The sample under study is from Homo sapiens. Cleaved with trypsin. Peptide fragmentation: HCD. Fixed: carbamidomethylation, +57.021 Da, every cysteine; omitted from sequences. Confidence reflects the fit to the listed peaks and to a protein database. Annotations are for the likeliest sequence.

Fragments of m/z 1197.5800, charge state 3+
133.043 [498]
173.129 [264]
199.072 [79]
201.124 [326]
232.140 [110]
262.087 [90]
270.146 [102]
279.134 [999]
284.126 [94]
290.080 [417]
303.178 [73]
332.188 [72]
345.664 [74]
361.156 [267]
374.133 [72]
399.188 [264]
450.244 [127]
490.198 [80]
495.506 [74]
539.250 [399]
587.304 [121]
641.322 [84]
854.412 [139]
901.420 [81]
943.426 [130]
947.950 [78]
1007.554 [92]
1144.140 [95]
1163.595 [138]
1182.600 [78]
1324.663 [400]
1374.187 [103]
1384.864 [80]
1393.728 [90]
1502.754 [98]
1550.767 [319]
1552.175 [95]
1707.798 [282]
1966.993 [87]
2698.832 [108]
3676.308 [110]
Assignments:
mz,ion
232.140,y2 +GR
303.178,y3 +A
450.244,y4 +F
587.304,y5 +H
1163.595,y10
1707.798,y15
854.412,y15 2+
1324.663,y25 2+
1374.187,y26 2+ +V
1502.754,y29 2+ +GEA
201.124,b2 +SL
361.156,b3 +C
490.198,b4 +E
943.426,b9
173.129,a2
284.126,int(EPG)
133.043,immonium C(cam)
Ranking:
#1 SLCEPGEAVGLLAAQ(+0.98)SIGEPSTQMTLNTFHFAGR	likely, 80%
#2 SLCEPGEAVGLLAAQSIGEPSTQ(+0.98)MTLNTFHFAGR	long shot, 10%
Observed mass: 3589.718 Da